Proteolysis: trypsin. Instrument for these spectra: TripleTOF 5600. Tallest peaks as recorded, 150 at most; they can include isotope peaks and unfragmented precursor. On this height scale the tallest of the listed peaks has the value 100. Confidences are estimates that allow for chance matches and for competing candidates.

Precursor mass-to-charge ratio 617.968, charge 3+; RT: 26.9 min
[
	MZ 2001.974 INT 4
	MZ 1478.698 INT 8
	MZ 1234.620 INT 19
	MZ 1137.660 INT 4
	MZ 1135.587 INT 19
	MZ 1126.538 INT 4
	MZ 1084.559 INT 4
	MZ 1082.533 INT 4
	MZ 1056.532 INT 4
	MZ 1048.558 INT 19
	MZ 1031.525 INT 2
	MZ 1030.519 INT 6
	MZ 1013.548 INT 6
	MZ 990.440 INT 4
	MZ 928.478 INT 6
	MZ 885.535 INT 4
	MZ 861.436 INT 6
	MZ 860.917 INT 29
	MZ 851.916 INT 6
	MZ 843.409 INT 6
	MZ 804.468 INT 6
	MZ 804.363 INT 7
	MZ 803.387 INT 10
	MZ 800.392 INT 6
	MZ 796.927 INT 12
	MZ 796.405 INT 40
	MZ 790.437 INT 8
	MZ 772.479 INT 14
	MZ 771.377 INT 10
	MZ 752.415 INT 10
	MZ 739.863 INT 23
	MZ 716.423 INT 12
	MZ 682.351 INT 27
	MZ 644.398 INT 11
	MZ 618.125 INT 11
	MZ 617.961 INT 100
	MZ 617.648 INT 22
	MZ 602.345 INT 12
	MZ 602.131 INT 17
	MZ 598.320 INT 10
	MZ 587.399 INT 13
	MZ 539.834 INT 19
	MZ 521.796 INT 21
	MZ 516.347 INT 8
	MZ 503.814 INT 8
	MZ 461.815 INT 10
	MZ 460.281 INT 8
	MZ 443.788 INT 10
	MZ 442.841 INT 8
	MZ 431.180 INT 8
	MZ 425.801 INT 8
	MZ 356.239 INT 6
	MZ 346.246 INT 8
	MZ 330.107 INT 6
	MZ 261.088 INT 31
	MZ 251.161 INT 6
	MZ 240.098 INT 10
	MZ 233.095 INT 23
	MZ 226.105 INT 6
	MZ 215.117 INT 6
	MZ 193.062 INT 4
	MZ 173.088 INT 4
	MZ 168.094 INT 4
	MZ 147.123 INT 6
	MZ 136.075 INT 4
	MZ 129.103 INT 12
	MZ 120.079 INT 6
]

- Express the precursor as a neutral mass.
  From (m/z − 1.00728) × 3 we get 1850.882 Da.

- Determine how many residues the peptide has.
  17 residues.

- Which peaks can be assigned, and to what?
  346.246 y3 +KAK; 516.347 y5 +VA; 587.399 y6 +A; 716.423 y7 +E; 1048.558 y10 +SNM; 1135.587 y11 +S; 682.351 y13++ +DL; 1478.698 y14 +D; 739.863 y14++; 796.405 y15++ +I; 860.917 y16++ +E; 261.088 b2 +ME; 129.103 y1-H2O; 1030.519 y10-H2O; 851.916 y16-H2O++; 233.095 a2; 431.180 int. DDLS; 1031.525 y10-H2O M+1

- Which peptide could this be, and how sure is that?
  MEIDDLSSNMEAVAKAK
Match probability: 99%

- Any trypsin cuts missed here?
  Count: 1. Location: after K15.

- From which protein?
  Myosin-7B (LOC127361202, A0A8P4GME8), residues 1232 to 1248 (other genes whose proteins hold it: 13).

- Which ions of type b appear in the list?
  b2.

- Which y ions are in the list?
  y3, y5, y6, y7, y10, y11, y13, y14, y15 and y16.